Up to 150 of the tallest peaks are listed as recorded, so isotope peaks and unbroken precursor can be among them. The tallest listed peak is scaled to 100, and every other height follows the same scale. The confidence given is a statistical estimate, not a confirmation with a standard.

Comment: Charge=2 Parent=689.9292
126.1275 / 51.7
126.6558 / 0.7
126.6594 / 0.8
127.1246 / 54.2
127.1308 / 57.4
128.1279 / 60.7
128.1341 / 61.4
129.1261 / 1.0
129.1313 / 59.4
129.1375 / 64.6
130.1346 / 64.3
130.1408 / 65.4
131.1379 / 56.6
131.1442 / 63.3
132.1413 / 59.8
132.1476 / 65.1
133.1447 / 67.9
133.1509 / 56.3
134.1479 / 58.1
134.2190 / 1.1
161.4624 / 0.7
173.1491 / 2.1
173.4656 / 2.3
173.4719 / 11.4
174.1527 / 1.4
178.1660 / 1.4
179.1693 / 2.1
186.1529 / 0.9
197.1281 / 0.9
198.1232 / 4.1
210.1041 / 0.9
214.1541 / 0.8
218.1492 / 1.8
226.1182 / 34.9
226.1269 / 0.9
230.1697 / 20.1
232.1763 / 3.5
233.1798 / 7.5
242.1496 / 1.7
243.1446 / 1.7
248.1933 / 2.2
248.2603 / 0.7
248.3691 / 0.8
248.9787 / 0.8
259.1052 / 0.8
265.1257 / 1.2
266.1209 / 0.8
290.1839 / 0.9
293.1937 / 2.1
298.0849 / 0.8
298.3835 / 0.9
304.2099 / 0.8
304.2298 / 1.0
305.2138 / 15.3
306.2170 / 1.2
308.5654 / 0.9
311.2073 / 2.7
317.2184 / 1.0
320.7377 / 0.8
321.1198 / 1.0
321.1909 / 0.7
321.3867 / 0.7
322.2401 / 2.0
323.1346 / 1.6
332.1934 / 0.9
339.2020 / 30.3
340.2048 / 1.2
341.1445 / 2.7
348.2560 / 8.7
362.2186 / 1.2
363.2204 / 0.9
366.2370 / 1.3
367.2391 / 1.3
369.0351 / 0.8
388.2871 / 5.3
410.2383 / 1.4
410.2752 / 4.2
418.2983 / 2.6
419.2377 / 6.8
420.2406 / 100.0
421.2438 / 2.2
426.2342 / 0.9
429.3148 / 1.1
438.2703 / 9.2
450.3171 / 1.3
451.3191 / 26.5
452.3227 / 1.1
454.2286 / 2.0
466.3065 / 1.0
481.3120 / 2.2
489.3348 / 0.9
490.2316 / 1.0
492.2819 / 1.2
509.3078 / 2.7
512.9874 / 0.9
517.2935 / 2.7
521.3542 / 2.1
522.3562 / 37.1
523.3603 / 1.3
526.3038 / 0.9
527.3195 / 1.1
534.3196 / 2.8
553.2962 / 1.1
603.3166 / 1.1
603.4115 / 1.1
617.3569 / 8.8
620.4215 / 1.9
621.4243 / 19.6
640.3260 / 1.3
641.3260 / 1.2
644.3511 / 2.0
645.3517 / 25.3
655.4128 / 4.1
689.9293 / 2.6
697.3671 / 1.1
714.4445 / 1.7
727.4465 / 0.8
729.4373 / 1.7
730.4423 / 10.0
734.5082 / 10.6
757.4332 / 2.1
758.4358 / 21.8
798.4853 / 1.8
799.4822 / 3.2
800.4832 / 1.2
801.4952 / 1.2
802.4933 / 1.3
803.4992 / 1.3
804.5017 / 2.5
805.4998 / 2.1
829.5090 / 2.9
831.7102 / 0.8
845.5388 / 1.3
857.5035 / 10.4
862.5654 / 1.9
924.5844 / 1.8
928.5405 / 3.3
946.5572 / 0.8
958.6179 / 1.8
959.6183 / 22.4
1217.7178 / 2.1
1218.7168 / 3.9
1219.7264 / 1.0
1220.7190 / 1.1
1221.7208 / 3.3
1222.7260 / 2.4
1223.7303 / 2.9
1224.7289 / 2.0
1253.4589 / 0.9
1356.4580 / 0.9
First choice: [iTRAQ8plex]-DPQLVAK[iTRAQ8plex] (99%)
Molecular formula: C48[13C]14H107N15[15N]2O17; Precursor error: -0.2 ppm; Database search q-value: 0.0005; Observed mass: 1377.844 Da; Residues the ladder does not order: none
Ions assigned: b1 = 420.2406, y2 = 522.3562, int PQL = 339.2020, y1 = 451.3191, b3 = 645.3517, y6 = 959.6183, b4 = 758.4358, y3 = 621.4243, whole tag = 305.2138, y4 = 734.5082, b5 = 857.5035, a4 = 730.4423, int PQLV = 438.2703, a3 = 617.3569, b6 = 928.5405, a5 = 829.5090, int PQLVA = 509.3078, b2 = 517.2935, p(2+) = 689.9293, b1+i = 421.2438, y5 = 862.5654, y5-17 = 845.5388, y2+i = 523.3603, whole tag+i = 306.2170, int PQL+i = 340.2048, y1+i = 452.3227, y3-18 = 603.4115

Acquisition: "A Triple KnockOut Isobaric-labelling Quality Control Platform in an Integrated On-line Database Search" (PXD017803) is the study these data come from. The sample comes from Saccharomyces cerevisiae. Digestion of the proteins employed trypsin. Peptides were fragmented with HCD.